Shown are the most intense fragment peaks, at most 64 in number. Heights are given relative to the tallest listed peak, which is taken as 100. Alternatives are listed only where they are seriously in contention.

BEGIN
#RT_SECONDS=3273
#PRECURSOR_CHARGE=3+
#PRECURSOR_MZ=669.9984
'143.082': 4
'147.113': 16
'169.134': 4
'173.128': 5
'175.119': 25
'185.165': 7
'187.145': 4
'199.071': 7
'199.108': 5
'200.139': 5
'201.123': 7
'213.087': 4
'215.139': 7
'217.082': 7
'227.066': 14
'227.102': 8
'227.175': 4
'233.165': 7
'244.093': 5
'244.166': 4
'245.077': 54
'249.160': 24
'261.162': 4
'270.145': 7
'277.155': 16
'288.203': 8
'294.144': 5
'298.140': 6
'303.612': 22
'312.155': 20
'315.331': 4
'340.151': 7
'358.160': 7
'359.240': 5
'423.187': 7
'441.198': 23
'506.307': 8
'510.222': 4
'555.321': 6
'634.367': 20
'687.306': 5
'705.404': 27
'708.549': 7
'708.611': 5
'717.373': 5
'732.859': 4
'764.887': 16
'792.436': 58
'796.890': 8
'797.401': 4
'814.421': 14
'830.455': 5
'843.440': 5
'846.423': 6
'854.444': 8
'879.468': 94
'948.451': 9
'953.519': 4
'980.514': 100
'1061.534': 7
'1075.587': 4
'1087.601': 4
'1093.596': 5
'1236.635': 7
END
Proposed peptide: (ac)-TDQQREDITSSAQFALR
Chance of being right: 99%
Molecular formula: C83H134N26O32; Monoisotopic mass: 2006.9657 Da; Bonds covered: 10 of 16; Protein match: Zinc finger RNA-binding protein (ZFR, Q96KR1); Protein's organism: Homo sapiens; Observed mass: 2006.973 Da
Annotated peaks:
m/z 175.119: y1
m/z 187.145: int IT-CO
m/z 215.139: int IT
m/z 217.082: int ED-CO
m/z 227.066: int ED-H2O
m/z 244.093: int DQ
m/z 245.077: int ED
m/z 288.203: y2
m/z 340.151: int EDI-H2O
m/z 358.160: int EDI
m/z 359.240: y3
m/z 506.307: y4
m/z 634.367: y5
m/z 705.404: y6
m/z 792.436: y7
m/z 879.468: y8
m/z 980.514: y9
m/z 1075.587: y10-H2O
m/z 1093.596: y10

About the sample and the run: Taxonomy: Homo sapiens. The sample: strain: primary adipose-derived stem cells; medium: StemPro E8 serum- and albumin-free medium; time: 24 h preconditioning; method: nanoUPLC C18 reversed phase, Q Exactive Plus, positive mode, label-free. Fragmentation type: HCD.